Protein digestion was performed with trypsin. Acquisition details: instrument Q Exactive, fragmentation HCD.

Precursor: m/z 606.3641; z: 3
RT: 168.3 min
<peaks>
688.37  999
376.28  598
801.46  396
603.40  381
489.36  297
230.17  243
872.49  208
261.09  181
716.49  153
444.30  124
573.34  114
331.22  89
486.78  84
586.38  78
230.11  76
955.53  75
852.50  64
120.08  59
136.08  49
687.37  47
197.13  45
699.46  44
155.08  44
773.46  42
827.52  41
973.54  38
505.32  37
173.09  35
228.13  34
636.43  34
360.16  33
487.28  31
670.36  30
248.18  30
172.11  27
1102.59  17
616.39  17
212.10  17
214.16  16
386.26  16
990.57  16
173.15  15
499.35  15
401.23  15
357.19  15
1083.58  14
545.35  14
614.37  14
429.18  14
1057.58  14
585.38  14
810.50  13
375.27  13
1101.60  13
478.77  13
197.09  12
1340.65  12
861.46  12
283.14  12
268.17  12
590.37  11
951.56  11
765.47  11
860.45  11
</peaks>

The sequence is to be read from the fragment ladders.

Charge 3+ and m/z 606.3641 put the neutral mass of the precursor at 1816.070 Da.

y ladder, starting at 19.018 for water plus a proton, read from the C-terminus:
y1 376.28: +357.26 = K(+229.16)
y2 489.36: +113.08 = L/I
y3 603.40: +114.04 = N
y4 716.49: +113.09 = L/I
From the last y ion to the intact peptide (MH+): 1100.59 = residues not identified by this step

b series (read from the N-terminus; start 1.007, a proton):
b1 331.22: +330.21 = T with the terminal +229.16
b2 444.30: +113.08 = L/I
b3 573.34: +129.04 = E
b4 688.37: +115.03 = D
b5 801.46: +113.09 = L/I
b6 872.49: +71.03 = A
b7 973.54: +101.05 = T
b8 1101.60: +128.06 = Q

The peptide assignment is [+229.1629]-TIEDLATQLNLK[+229.1629], for which the calculated mass is 1816.071 Da. Caveat: nothing in these steps tells L from I.

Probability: 0.99
Annotated peaks:
376.28	y(1)
489.36	y(2)
603.40	y(3)
716.49	y(4)
331.22	b(1)
444.30	b(2)
573.34	b(3)
688.37	b(4)
801.46	b(5)
872.49	b(6)
973.54	b(7)
1101.60	b(8)
586.38	y(3)-NH3
699.46	y(4)-NH3
827.52	y(5)-NH3
670.36	b(4)-H2O
955.53	b(7)-H2O
1083.58	b(8)-H2O
545.35	a(3)
773.46	a(5)
155.08	int(AT-H2O)
173.09	int(AT)
212.10	int(TQ-H2O)
228.13	int(LN)
230.11	int(TQ)
230.17	intact tag